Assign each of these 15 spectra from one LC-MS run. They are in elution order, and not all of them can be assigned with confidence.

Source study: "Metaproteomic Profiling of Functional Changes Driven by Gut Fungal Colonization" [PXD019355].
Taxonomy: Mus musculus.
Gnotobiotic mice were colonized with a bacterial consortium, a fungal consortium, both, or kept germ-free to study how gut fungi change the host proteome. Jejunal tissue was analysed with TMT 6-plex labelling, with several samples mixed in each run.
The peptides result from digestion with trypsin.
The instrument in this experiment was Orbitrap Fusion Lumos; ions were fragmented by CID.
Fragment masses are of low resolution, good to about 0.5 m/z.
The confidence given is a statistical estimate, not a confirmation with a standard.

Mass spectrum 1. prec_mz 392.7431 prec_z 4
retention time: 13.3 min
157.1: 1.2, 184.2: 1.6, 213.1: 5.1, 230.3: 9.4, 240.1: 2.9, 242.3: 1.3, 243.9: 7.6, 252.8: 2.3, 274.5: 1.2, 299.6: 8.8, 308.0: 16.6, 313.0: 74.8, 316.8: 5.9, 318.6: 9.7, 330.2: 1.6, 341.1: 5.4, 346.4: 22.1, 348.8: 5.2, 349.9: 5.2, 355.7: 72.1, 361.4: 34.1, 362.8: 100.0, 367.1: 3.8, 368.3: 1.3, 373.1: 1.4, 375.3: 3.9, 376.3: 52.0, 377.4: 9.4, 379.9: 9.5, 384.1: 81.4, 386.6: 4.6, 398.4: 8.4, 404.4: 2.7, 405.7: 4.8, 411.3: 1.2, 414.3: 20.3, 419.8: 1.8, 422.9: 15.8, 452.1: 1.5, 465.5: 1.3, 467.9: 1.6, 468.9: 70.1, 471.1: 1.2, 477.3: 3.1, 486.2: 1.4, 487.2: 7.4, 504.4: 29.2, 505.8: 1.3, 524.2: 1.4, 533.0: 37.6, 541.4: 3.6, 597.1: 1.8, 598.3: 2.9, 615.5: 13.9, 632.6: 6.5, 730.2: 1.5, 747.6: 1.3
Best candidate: (tmt)-HK(tmt)PDQQK(tmt) - confident, 99%
Modified residues: a TMT 6/10/11-plex tag on the N-terminus, a TMT 6/10/11-plex tag on K2 and a TMT 6/10/11-plex tag on K7; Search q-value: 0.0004
Ion assignments: 252.8 (y2²⁺), 313.0 (b4³⁺), 316.8 (y3²⁺), 355.7 (b5³⁺), 362.8 (b2²⁺), 367.1 (b1), 368.3 (b1 M+1), 376.3 (y1), 377.4 (y1 M+1), 398.4 (b6³⁺), 422.9 (y5²⁺), 468.9 (b4²⁺), 504.4 (y2), 533.0 (b5²⁺), 615.5 (y3-NH3), 632.6 (y3)

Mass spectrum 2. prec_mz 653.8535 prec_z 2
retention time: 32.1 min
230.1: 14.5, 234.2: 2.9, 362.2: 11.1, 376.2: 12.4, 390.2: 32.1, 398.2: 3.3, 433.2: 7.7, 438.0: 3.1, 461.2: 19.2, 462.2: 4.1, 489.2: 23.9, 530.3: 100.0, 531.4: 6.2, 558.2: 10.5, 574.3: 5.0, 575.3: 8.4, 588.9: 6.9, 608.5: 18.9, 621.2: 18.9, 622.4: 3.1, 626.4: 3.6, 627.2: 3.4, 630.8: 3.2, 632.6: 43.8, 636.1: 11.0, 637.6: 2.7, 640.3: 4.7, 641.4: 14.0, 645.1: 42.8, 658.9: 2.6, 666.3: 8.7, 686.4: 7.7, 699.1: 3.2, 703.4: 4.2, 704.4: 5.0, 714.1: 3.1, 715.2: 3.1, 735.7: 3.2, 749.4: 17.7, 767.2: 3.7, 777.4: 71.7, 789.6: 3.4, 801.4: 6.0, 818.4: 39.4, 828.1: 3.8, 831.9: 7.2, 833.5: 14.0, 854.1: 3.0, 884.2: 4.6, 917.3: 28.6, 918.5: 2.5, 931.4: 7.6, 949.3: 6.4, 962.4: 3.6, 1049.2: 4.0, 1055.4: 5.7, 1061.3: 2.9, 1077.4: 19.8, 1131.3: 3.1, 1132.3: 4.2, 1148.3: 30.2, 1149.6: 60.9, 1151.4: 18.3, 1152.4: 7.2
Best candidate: (tmt)-C(cam)VC(cam)QPGK(tmt) - fairly confident, 95%
Modified residues: a TMT 6/10/11-plex tag on the N-terminus, carbamidomethylation on C1, carbamidomethylation on C3 and a TMT 6/10/11-plex tag on K7; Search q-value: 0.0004
Ion assignments: 362.2 (a1), 376.2 (y1), 390.2 (b1), 433.2 (y2), 461.2 (a2), 489.2 (b2), 530.3 (y3), 531.4 (y3 M+1), 621.2 (a3), 641.4 (y4-NH3), 645.1 (precursor-H2O²⁺), 749.4 (a4), 777.4 (b4), 801.4 (y5-NH3), 818.4 (y5), 917.3 (y6), 918.5 (y6 M+1), 931.4 (b6)

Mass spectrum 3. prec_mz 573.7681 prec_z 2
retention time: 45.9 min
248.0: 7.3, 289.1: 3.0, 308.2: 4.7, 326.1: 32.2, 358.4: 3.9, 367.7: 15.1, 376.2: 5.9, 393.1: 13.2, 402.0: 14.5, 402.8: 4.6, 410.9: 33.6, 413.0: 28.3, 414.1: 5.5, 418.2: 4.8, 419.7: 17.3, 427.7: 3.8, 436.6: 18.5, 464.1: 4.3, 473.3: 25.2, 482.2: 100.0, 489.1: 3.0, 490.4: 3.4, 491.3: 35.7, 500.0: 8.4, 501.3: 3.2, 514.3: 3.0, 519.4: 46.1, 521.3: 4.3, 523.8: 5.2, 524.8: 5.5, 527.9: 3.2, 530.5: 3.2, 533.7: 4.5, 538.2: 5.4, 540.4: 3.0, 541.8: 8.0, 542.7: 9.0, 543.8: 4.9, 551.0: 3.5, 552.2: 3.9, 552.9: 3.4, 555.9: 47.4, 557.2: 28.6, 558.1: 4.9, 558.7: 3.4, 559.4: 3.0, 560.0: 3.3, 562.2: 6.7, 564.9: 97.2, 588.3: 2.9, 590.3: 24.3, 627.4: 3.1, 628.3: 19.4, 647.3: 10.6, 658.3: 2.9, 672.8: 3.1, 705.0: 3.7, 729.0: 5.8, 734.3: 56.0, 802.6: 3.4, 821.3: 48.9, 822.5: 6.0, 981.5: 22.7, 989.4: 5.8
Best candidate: (tmt)-STTAGSSC(cam)F - confident, 99%
Modified residues: a TMT 6/10/11-plex tag on the N-terminus and carbamidomethylation on C8; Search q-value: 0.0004
Ion assignments: 308.2 (y2-H2O), 326.1 (y2), 413.0 (y3), 414.1 (y3 M+1), 418.2 (b2), 491.3 (a3), 500.0 (y4), 501.3 (b3-H2O), 519.4 (b3), 557.2 (y5), 558.1 (y5 M+1), 564.9 (precursor-H2O²⁺), 590.3 (b4), 628.3 (y6), 647.3 (b5), 734.3 (b6), 821.3 (b7), 822.5 (b7 M+1), 981.5 (b8)

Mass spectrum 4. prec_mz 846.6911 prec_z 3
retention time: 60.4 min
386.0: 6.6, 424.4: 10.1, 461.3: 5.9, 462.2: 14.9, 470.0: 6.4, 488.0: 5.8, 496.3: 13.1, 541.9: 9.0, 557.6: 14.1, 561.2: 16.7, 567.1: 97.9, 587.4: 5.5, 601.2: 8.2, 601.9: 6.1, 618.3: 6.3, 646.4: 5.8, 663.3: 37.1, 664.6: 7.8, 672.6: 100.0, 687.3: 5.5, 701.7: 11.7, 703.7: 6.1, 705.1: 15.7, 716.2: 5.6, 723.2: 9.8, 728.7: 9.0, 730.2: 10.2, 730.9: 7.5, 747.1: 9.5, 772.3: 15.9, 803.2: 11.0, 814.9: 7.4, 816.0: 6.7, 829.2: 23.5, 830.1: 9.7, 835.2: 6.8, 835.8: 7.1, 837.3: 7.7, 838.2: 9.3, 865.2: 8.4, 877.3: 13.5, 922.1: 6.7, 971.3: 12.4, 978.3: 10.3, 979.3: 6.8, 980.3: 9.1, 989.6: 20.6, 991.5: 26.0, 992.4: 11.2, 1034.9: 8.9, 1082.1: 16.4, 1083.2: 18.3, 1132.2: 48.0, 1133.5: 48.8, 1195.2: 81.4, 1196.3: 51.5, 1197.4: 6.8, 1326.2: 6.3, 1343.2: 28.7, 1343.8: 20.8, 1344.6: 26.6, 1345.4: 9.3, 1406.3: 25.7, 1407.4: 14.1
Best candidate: (tmt)-SEDGSC(cam)GC(cam)LPNPGTFEEC(cam)HR - confident, 99%
Modified residues: a TMT 6/10/11-plex tag on the N-terminus, carbamidomethylation on C6, carbamidomethylation on C8 and carbamidomethylation on C18; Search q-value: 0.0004
Ion assignments: 561.2 (b3), 567.1 (y9²⁺), 601.2 (y4), 618.3 (b4), 663.3 (y11-H2O²⁺), 672.6 (y11²⁺), 703.7 (b11²⁺), 705.1 (b5), 728.7 (y12²⁺), 730.2 (y5), 865.2 (b6), 877.3 (y6), 922.1 (b7), 978.3 (y7), 979.3 (y7 M+1), 980.3 (y17-H2O²⁺), 989.6 (y17²⁺), 1082.1 (b8), 1132.2 (y9), 1195.2 (b9), 1196.3 (b9 M+1), 1326.2 (y11-NH3), 1343.2 (y11), 1406.3 (b11), 1407.4 (b11 M+1)

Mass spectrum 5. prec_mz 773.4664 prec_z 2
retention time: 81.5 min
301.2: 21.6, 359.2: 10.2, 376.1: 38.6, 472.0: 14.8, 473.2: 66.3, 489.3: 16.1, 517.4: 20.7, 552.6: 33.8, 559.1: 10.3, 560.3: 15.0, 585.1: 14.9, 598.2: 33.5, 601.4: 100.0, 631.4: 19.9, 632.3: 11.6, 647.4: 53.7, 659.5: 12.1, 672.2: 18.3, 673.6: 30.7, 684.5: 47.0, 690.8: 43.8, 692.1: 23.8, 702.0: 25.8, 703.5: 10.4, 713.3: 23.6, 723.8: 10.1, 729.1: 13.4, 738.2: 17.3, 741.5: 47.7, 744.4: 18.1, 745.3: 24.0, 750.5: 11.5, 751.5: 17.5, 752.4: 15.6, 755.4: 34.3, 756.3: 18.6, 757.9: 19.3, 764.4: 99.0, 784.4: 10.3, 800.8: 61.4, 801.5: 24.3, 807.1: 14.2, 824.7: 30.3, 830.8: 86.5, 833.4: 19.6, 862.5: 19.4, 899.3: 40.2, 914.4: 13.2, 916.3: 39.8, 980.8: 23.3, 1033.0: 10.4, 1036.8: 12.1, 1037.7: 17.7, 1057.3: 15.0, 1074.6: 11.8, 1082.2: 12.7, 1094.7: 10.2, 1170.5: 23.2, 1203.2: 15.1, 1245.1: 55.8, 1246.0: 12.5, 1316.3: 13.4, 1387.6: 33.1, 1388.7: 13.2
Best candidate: (tmt)-LELQADSAIK(tmt) - confident, 99%
Modified residues: a TMT 6/10/11-plex tag on the N-terminus and a TMT 6/10/11-plex tag on K10; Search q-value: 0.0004
Ion assignments: 359.2 (y1-NH3), 376.1 (y1), 472.0 (b2), 489.3 (y2), 560.3 (y3), 585.1 (b3), 647.4 (y4), 713.3 (b4), 744.4 (y5-H2O), 745.3 (y5-NH3), 764.4 (precursor-H2O²⁺), 784.4 (b5), 833.4 (y6), 899.3 (b6), 1057.3 (b8), 1074.6 (y8), 1170.5 (b9)

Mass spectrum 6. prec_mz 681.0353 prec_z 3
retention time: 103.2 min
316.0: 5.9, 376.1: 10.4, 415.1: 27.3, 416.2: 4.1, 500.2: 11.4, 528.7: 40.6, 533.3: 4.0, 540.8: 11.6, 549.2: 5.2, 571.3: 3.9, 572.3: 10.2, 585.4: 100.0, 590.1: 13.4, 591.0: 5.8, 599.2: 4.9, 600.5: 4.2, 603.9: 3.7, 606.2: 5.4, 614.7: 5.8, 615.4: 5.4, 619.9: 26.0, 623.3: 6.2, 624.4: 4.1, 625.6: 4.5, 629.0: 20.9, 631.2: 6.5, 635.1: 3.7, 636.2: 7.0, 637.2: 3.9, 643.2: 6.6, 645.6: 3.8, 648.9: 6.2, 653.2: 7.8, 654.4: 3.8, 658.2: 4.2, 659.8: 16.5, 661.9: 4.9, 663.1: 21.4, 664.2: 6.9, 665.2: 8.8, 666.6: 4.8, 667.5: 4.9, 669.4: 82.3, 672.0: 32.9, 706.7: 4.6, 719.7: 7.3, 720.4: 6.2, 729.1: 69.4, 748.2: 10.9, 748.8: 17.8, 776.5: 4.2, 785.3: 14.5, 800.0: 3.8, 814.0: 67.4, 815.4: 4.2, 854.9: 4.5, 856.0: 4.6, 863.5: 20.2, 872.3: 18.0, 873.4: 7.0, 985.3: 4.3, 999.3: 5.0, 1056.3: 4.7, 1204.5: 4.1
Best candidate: (tmt)-AVATLQGEGLSVTGIVC(cam)H - confident, 99%
Modified residues: a TMT 6/10/11-plex tag on the N-terminus and carbamidomethylation on C17; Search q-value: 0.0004
Ion assignments: 316.0 (y2), 415.1 (y3), 416.2 (y3 M+1), 500.2 (b8²⁺), 528.7 (b9²⁺), 572.3 (b4), 585.4 (b10²⁺), 614.7 (y12²⁺), 619.9 (b11-H2O²⁺), 629.0 (b11²⁺), 669.4 (b12-H2O²⁺), 729.1 (b13²⁺), 785.3 (y7), 814.0 (b15²⁺), 863.5 (b16²⁺), 872.3 (y8), 873.4 (y8 M+1)

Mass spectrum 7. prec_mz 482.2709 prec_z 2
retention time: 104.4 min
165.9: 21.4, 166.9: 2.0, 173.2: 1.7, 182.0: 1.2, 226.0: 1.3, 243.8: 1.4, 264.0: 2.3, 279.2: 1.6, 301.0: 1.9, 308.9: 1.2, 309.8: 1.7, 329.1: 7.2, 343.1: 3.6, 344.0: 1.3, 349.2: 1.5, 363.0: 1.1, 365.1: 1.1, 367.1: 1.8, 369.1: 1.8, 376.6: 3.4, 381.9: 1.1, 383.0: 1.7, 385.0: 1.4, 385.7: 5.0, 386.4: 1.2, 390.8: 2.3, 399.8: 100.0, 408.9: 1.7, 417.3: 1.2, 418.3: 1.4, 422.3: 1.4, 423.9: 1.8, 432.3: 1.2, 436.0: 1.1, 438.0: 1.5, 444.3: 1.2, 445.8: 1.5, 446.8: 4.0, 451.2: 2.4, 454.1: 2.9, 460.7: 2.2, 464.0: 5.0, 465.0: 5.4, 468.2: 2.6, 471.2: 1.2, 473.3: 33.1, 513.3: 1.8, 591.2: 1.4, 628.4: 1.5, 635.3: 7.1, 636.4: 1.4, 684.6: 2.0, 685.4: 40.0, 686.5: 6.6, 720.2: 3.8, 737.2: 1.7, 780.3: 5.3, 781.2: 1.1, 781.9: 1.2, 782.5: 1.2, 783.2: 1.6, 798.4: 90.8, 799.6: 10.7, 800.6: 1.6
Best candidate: (tmt)-VPSDGLF - fairly confident, 95%
Modified residues: a TMT 6/10/11-plex tag on the N-terminus; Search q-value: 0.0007
Ion assignments: 165.9 (y1), 329.1 (b1), 451.2 (y4), 473.3 (precursor-H2O²⁺), 635.3 (y6), 636.4 (y6 M+1), 685.4 (b5), 686.5 (b5 M+1), 780.3 (b6-H2O), 781.2 (b6-H2O M+1), 798.4 (b6), 799.6 (b6 M+1)

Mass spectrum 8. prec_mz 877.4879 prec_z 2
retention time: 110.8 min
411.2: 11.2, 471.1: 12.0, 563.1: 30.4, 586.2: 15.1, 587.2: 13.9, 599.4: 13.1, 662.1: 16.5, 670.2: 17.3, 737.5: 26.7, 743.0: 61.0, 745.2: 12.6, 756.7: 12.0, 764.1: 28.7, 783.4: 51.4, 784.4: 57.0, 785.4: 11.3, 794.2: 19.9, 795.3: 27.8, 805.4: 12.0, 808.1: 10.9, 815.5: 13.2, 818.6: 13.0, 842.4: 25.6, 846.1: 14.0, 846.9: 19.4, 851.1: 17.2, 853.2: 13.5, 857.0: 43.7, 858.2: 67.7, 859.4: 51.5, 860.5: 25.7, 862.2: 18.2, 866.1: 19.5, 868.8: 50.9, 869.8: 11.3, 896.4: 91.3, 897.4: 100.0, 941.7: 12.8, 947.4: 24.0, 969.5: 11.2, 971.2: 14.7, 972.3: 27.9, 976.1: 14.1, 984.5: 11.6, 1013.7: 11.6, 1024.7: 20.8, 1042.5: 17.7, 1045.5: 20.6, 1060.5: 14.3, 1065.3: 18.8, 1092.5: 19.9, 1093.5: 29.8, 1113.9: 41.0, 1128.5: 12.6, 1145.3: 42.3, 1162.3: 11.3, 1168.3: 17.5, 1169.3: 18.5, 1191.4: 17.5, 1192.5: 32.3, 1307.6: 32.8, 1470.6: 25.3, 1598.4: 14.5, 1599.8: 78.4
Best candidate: (tmt)-LQQALLPVVDYEH - fairly confident, 95%
Modified residues: a TMT 6/10/11-plex tag on the N-terminus; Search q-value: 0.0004
Ion assignments: 471.1 (b2), 563.1 (y4), 599.4 (b3), 662.1 (y5), 670.2 (b4), 783.4 (b5), 858.2 (y7), 868.8 (precursor-H2O²⁺), 896.4 (b6), 971.2 (y8), 1092.5 (b8)

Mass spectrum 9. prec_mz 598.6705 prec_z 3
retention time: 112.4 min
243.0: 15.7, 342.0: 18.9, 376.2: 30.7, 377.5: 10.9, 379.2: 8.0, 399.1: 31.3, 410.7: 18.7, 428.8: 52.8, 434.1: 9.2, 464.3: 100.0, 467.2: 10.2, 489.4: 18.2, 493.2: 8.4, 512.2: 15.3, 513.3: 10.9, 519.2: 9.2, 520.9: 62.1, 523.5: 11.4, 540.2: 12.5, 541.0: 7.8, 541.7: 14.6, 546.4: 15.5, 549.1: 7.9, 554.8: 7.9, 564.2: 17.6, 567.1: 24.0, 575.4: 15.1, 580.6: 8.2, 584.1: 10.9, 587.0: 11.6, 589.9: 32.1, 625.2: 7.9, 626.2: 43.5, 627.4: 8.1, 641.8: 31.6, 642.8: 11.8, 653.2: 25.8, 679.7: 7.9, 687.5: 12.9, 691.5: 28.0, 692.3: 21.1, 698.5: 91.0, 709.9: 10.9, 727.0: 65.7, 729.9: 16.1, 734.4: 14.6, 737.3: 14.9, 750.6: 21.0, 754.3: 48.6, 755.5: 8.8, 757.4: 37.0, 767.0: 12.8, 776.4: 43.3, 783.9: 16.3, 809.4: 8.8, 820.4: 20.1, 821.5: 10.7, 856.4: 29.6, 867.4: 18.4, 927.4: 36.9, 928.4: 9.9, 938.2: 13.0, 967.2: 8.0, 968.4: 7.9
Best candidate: (tmt)-IAEDVVALQNLGVSH - confident, 99%
Modified residues: a TMT 6/10/11-plex tag on the N-terminus; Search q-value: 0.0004
Ion assignments: 243.0 (y2), 342.0 (y3), 399.1 (y4), 434.1 (y8²⁺), 464.3 (b7²⁺), 512.2 (y5), 519.2 (y10²⁺), 520.9 (b8²⁺), 626.2 (y6 or y12²⁺), 641.8 (b10²⁺), 698.5 (b11²⁺), 727.0 (b12²⁺), 737.3 (y7-NH3), 754.3 (y7), 757.4 (b5), 776.4 (b13²⁺), 820.4 (b14²⁺), 856.4 (b6), 867.4 (y8), 927.4 (b7), 928.4 (b7 M+1)

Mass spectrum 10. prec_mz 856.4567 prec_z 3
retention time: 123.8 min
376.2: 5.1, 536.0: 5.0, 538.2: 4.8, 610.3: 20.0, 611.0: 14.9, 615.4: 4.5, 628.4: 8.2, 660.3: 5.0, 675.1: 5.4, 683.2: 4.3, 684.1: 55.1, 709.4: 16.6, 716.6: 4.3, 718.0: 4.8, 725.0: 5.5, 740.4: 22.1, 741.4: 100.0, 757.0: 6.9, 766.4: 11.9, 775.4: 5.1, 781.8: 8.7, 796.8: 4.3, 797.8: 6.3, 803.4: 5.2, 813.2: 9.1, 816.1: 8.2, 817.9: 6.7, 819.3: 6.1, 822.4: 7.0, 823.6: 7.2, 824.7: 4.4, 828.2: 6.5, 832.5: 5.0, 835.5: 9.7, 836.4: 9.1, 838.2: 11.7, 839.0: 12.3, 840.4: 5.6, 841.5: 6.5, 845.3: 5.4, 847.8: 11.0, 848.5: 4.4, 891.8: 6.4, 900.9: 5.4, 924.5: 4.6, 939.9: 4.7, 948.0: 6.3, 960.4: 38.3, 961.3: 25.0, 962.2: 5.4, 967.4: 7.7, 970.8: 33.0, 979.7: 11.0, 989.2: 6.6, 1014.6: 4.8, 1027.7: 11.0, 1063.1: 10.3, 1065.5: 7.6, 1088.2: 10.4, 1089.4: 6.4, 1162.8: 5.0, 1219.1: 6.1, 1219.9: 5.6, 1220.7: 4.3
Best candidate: (tmt)-LMNSNAMEVFIQPTPIITYR - tentative, 60% or other - tentative, 40%
Ion assignments: 610.3 (b9²⁺), 684.1 (b10²⁺), 740.4 (b11²⁺), 960.4 (y8), 961.3 (y8 M+1)

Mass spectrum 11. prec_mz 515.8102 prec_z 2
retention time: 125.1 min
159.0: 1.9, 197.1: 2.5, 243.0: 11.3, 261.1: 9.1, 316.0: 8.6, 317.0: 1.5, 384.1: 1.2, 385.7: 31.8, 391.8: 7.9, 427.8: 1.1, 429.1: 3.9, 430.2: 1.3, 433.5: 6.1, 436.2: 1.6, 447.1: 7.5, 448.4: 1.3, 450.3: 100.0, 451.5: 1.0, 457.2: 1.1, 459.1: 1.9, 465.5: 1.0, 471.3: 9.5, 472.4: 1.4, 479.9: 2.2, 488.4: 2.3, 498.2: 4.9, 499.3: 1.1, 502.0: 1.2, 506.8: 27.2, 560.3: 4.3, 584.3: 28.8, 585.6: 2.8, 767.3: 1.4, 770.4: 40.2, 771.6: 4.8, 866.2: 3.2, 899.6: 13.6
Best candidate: (tmt)-AAVLWEL - confident, 98%
Modified residues: a TMT 6/10/11-plex tag on the N-terminus; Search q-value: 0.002
Ion assignments: 159.0 (immonium W), 243.0 (y2-H2O), 261.1 (y2), 429.1 (y3-H2O), 430.2 (y3-H2O M+1), 447.1 (y3), 471.3 (b3), 472.4 (b3 M+1), 506.8 (precursor-H2O²⁺), 560.3 (y4), 584.3 (b4), 770.4 (b5), 899.6 (b6)

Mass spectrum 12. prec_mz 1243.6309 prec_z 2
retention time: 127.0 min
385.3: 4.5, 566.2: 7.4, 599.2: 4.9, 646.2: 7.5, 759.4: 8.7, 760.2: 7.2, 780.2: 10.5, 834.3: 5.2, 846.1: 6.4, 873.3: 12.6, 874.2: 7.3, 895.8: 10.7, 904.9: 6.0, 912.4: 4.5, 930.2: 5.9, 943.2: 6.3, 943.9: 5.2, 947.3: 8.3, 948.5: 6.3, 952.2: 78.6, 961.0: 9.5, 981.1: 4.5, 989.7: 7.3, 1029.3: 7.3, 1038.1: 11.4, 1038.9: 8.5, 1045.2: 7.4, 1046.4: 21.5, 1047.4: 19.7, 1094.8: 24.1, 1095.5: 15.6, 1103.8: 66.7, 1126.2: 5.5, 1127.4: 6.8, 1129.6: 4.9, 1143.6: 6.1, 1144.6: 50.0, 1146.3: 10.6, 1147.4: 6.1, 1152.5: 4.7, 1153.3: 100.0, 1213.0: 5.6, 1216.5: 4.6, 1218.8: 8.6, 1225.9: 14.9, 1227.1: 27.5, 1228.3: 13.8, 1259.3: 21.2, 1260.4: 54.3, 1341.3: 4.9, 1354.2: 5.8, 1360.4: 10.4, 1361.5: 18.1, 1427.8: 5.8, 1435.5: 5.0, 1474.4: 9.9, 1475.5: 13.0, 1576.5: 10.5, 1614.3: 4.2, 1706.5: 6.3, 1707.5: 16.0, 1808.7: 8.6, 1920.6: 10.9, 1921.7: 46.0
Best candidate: (tmt)-SVTELNGDTITNTMTLGDIVY - fairly confident, 90%
Modified residues: a TMT 6/10/11-plex tag on the N-terminus; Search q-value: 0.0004
Ion assignments: 566.2 (y5), 646.2 (b4), 759.4 (b5), 780.2 (y7), 873.3 (b6), 874.2 (b6 M+1), 930.2 (b7), 1045.2 (b8), 1126.2 (y10), 1146.3 (b9), 1147.4 (b9 M+1), 1227.1 (y11), 1228.3 (y11 M+1), 1259.3 (b10), 1360.4 (b11), 1474.4 (b12), 1706.5 (b14), 1920.6 (b16)

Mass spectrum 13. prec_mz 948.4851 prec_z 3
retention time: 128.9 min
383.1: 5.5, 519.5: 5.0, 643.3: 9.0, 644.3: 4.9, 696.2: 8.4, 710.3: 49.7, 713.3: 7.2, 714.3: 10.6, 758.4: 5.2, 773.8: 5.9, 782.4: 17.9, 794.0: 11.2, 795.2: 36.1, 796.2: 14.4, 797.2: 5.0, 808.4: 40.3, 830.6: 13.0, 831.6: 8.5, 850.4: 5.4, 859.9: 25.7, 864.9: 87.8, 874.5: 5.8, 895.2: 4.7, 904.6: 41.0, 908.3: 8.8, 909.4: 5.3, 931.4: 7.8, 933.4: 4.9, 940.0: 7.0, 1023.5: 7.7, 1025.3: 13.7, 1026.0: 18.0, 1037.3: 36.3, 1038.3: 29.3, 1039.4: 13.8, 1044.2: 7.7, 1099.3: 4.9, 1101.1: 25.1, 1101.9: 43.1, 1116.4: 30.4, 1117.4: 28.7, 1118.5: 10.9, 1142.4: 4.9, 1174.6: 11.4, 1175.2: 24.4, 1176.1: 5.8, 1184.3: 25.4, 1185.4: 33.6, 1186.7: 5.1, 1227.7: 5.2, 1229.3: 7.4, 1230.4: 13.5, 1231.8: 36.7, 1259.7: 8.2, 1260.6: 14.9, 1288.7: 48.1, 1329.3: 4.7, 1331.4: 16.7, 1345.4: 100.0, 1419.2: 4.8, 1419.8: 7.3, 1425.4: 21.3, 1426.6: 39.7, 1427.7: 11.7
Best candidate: (tmt)-TYWDLEFPHPVLPNFDFIGGLH - confident, 99%
Modified residues: a TMT 6/10/11-plex tag on the N-terminus; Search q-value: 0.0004
Ion assignments: 383.1 (y4), 643.3 (y6), 644.3 (y6 M+1), 710.3 (b9²⁺), 713.3 (y13²⁺), 795.2 (b4), 796.2 (b4 M+1), 808.4 (b11²⁺), 830.6 (y15²⁺), 864.9 (b12²⁺), 908.3 (b5), 909.4 (b5 M+1), 1025.3 (y18²⁺), 1037.3 (b6), 1038.3 (b6 M+1), 1099.3 (y10-NH3), 1101.1 (b16²⁺), 1116.4 (y10), 1174.6 (b17²⁺), 1175.2 (y20²⁺), 1184.3 (b7), 1229.3 (y11), 1259.7 (b19²⁺), 1425.4 (y13)

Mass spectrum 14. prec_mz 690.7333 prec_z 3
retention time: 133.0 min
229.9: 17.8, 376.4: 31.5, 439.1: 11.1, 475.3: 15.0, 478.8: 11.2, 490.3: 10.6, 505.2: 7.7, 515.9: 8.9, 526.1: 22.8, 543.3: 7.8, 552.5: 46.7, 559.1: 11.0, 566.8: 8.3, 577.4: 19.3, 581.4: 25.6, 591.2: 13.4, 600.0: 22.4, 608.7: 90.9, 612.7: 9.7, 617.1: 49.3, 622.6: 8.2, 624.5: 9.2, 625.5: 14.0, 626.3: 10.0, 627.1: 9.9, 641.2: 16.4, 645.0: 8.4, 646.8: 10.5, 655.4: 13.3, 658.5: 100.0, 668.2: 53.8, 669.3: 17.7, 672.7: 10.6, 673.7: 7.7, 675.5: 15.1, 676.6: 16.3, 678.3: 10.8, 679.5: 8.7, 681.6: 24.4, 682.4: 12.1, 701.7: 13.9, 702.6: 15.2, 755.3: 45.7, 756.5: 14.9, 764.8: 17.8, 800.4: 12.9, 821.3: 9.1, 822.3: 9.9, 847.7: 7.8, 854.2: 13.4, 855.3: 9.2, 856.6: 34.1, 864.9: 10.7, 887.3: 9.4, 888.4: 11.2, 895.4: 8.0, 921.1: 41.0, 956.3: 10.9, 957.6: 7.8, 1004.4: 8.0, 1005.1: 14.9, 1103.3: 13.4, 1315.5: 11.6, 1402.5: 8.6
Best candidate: (tmt)-QFLLGPAFLVSPVLEPN - fairly confident, 90%
Modified residues: a TMT 6/10/11-plex tag on the N-terminus; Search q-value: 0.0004
Ion assignments: 229.9 (y2), 505.2 (b2), 543.3 (b8-H2O²⁺), 552.5 (b8²⁺), 600.0 (b9-H2O²⁺), 608.7 (b9²⁺), 658.5 (b10²⁺), 668.2 (y6), 669.3 (y6 M+1), 701.7 (b11²⁺), 755.3 (y7), 756.5 (y7 M+1), 800.4 (b13²⁺), 854.2 (y8), 855.3 (y8 M+1), 856.6 (b14²⁺), 921.1 (b15²⁺), 1315.5 (b10)

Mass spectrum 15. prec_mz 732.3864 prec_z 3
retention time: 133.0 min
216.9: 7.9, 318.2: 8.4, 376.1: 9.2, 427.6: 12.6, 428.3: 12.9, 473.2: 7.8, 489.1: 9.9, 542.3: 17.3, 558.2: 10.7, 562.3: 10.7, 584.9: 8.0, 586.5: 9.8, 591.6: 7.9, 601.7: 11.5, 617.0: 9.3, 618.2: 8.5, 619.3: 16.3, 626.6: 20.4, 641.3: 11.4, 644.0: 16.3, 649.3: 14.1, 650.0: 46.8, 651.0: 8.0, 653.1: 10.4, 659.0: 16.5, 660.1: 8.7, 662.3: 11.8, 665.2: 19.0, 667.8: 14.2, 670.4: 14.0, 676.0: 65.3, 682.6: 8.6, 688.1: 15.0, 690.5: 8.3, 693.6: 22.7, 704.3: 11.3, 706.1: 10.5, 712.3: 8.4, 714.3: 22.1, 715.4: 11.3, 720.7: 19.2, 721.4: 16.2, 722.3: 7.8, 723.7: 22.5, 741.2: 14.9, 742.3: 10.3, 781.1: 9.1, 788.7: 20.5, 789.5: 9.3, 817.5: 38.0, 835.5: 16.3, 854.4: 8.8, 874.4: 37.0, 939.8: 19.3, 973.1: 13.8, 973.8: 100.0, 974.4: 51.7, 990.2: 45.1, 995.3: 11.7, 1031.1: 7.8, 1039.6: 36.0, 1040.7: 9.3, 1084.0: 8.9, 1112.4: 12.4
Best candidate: (tmt)-SELSSNFEQVILGLMTPT - tentative, 60% or other - tentative, 40%
Ion assignments: 216.9 (y2), 318.2 (y3), 428.3 (b2-H2O), 562.3 (y5), 619.3 (y6), 626.6 (b9²⁺), 676.0 (b10²⁺), 714.3 (y7-H2O), 817.5 (b13²⁺), 874.4 (b14²⁺), 939.8 (b15²⁺), 990.2 (b16²⁺)